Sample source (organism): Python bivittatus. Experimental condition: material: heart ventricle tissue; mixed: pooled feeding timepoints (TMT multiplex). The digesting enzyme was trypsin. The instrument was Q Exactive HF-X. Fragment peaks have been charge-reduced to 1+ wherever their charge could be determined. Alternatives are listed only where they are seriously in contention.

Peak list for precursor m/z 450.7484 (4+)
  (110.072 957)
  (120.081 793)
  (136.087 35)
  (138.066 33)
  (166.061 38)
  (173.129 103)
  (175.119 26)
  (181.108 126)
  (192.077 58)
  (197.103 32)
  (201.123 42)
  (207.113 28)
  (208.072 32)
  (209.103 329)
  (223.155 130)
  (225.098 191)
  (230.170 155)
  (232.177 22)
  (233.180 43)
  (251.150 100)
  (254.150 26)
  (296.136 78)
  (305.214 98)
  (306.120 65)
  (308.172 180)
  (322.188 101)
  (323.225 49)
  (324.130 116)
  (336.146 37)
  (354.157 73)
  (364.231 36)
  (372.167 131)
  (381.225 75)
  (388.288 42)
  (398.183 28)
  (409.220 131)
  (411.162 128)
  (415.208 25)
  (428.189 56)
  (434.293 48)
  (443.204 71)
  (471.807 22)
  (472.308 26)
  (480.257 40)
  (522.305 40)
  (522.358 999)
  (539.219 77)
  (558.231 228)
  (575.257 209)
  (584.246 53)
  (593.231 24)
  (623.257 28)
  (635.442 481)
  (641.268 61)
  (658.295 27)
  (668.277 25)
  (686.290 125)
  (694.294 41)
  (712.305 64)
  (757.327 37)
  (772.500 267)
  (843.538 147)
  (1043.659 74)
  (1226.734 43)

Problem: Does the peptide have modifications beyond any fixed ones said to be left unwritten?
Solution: Yes, it is modified: a TMTpro tag on K14.

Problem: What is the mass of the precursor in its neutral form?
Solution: 1798.964 Da; that is (m/z − 1.00728) times 4.

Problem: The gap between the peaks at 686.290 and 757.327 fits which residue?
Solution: gap=71.037; residue=alanine (A); residue mass=71.037

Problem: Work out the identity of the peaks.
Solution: y2 = 522.358 | y3 = 635.442 | y4 = 772.500 | y5 = 843.538 | y6²⁺ = 471.807 | y7 = 1043.659 | b3 = 372.167 | b4 = 443.204 | b5 = 558.231 | b6 = 686.290 | b7 = 757.327 | y1-NH3 = 434.293 | b3-H2O = 354.157 | b6-H2O = 668.277 | a2 = 207.113 | a4 = 415.208 | a6 = 658.295 | TV-CO internal = 173.129 | HA-CO internal = 181.108 | SH-CO internal = 197.103 | TV internal = 201.123 | HA internal = 209.103 | HI-CO internal = 223.155 | SH internal = 225.098 | HI internal = 251.150 | SHA internal = 296.136 | VAH internal = 308.172 | AHI internal = 322.188 | HAD internal = 324.130 | TVAH internal = 409.220 | SHAD internal = 411.162 | H immonium = 110.072 | F immonium = 120.081 | cleaved tag = 305.214 | y6²⁺+i = 472.308

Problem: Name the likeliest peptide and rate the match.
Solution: {"FSHADQATVAHIAK(+304.21)": "firm, 99%"}

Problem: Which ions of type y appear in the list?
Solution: y2, y3, y4, y5, y6 and y7.

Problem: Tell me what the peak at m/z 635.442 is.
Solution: m/z 635.442 represents y3, namely the last 3 residues (IAK), charge 1+.